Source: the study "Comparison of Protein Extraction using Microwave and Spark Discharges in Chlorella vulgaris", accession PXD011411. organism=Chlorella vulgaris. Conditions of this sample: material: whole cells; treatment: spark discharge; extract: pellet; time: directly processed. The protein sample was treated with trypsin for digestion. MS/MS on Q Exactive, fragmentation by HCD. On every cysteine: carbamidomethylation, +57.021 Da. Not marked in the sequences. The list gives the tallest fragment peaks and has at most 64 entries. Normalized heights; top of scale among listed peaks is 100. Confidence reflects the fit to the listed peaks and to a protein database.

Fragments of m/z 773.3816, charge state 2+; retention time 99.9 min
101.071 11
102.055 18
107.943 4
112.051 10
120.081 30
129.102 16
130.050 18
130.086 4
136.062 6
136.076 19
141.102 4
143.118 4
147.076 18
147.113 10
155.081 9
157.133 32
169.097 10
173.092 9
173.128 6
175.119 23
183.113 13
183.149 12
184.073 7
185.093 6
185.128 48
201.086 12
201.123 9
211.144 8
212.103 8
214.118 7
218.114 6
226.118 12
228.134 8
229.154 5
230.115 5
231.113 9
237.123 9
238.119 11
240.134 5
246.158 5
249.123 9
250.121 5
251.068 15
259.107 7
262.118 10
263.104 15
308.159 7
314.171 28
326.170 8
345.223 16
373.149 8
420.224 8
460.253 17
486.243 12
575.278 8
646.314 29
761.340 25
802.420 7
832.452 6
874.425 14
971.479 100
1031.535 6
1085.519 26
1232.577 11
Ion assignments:
  971.479 b9
  185.128 b2
  157.133 a2
  120.081 F immonium
  646.314 y6
  314.171 b3
  1085.519 y10
  761.340 y7
  175.119 y1
  102.055 E immonium
  460.253 y4
  345.223 y3
  874.425 y8
  183.149 internal PL-CO
  486.243 y9²⁺
  201.086 internal AE
  1232.577 y11
  262.118 internal FN
  173.092 internal AE-CO
  326.170 internal PLD
  211.144 internal PL
  575.278 b5
  212.103 internal NP
  246.158 y2
Rank 1: LAEFNPLDADDVAR
Confidence: 99%
Lower-ranked matches: none
Modifications: none; Precursor mass error: +1.0 ppm; Bond coverage: 12 of 13; Source protein: NAD(P)-binding domain-containing protein (D9Q98_000565, A0A9D4TYC5); Position in protein: 130-143; Organism: Chlorella vulgaris; Order not fixed by the main ion series: L1-A2